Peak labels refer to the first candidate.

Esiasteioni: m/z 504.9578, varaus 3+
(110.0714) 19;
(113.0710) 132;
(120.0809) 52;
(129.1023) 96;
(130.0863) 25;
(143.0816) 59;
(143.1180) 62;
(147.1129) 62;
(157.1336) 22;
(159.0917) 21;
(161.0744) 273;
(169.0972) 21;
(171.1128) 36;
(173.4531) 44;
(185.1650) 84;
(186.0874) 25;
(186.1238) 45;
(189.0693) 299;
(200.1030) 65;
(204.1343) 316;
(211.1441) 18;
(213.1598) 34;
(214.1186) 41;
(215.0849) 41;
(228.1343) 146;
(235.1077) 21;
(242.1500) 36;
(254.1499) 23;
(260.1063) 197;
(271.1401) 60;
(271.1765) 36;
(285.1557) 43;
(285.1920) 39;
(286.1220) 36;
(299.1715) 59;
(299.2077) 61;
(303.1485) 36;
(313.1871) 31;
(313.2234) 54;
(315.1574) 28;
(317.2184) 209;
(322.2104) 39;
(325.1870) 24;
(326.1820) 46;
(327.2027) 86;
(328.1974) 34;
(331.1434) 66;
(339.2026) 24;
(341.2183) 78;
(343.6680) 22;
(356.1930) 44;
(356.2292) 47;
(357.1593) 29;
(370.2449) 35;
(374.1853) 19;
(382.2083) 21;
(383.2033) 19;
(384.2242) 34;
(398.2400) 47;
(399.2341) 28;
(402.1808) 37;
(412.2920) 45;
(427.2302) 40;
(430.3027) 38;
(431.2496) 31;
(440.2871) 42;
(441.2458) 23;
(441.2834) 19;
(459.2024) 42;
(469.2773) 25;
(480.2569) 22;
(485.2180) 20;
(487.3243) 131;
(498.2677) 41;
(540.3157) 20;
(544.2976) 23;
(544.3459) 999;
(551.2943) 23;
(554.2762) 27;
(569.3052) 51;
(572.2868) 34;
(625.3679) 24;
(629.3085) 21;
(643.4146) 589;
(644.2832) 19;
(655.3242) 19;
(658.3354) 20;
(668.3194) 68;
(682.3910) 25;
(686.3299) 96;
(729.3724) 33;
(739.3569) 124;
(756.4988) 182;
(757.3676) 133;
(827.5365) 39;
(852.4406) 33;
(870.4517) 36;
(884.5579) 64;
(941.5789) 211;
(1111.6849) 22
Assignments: 129.1023 (y1-H2O), 130.0863 (y1-NH3), 143.0816 (int AA), 143.1180 (int GL-CO), 147.1129 (y1), 161.0744 (a2), 171.1128 (int GL), 185.1650 (int LV-CO), 186.0874 (int GGA), 186.1238 (y2-H2O), 189.0693 (b2), 200.1030 (int AAG), 204.1343 (y2), 213.1598 (int LV), 214.1186 (int AAA), 228.1343 (int GLG), 242.1500 (int AGL), 260.1063 (b3), 271.1401 (int AAAG), 285.1557 (int GLGG), 299.1715 (int AGLG), 299.2077 (y3-H2O), 303.1485 (a4), 313.1871 (int AAGL), 317.2184 (y3), 322.2104 (y7^2), 327.2027 (int LVGG), 331.1434 (b4), 341.2183 (int GALV), 374.1853 (a5), 402.1808 (b5), 412.2920 (y4-H2O), 430.3027 (y4), 459.2024 (b6), 487.3243 (y5), 544.3459 (y6), 554.2762 (b7-H2O), 572.2868 (b7), 629.3085 (b8), 643.4146 (y7), 658.3354 (a9), 668.3194 (b9-H2O), 686.3299 (b9), 729.3724 (a10), 739.3569 (b10-H2O), 756.4988 (y8), 757.3676 (b10), 827.5365 (y9), 852.4406 (b11-H2O), 870.4517 (b11), 884.5579 (y10), 941.5789 (y11), 1111.6849 (y13)
Hits:
- GMAAAGLGGALVGGLIGK (0.99)
PTMs: none; Molecular formula: C66H117N19O19S; Calculated mass: 1511.8494 Da; Precursor error: +1.4 ppm; Intensity explained: 79%; Cleavages seen: 16 of 17; Protein: TraT complement resistance protein (SMUL_0356, A0AA86ALC8); Location: 125-142; Species: Sulfurospirillum multivorans; Precursor neutral mass: 1511.852 Da; Residues whose order the peaks leave open: G1-M2

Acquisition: The study's record names Sulfurospirillum multivorans and Sulfurospirillum cavolei NBRC 109482. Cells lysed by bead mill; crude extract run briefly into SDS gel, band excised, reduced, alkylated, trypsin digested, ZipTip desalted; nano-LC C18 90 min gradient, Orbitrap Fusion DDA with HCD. Conditions of this sample: material: cells; extract: crude extract, short SDS gel cleanup. The peptides result from digestion with trypsin. Measured on Orbitrap Fusion (HCD).